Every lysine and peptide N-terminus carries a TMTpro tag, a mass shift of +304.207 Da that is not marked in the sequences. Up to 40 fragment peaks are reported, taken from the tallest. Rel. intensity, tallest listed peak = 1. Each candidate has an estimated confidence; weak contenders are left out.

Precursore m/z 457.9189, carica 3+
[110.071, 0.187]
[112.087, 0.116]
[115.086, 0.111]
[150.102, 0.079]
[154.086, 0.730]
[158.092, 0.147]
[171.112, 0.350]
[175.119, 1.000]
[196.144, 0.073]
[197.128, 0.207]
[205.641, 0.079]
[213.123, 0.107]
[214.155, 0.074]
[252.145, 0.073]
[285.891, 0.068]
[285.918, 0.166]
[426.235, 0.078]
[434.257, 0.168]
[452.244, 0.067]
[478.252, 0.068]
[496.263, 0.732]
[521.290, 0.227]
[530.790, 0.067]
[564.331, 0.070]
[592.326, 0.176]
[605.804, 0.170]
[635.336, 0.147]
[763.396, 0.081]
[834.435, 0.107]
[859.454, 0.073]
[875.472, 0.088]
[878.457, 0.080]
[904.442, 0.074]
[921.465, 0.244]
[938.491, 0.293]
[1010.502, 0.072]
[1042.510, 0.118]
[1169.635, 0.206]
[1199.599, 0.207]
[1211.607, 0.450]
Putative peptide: ESAQRPSHR, 99%
Modifications: only the fixed ones | Precursor mass error: +0.7 ppm | Protein: Carboxylesterase 1D (Ces1d, Q8VCT4) | Species: Mus musculus
Labelled peaks:
| m/z | ion |
|---|---|
| 110.071 | H immonium |
| 112.087 | R-NH3 immonium |
| 158.092 | y1-NH3 |
| 175.119 | y1 |
| 426.235 | y7²⁺ |
| 434.257 | b1 |
| 452.244 | p-NH3³⁺ |
| 478.252 | y4-H2O |
| 496.263 | y4 |
| 521.290 | b2 |
| 530.790 | b7²⁺ |
| 564.331 | a3 |
| 592.326 | b3 |
| 635.336 | y5-NH3 |
| 763.396 | y6-NH3 |
| 834.435 | y7-NH3 |
| 859.454 | b5-NH3 |
| 921.465 | y8-NH3 |
| 938.491 | y8 |

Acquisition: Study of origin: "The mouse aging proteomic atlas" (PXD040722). Biological source: Mus musculus. Experimental condition: strain: C57BL/6J; genotype: wild type; mixed in run: ages 6, 15, 24 and 30 months. Proteins were proteolysed with trypsin. Instrument of acquisition: Orbitrap Fusion Lumos.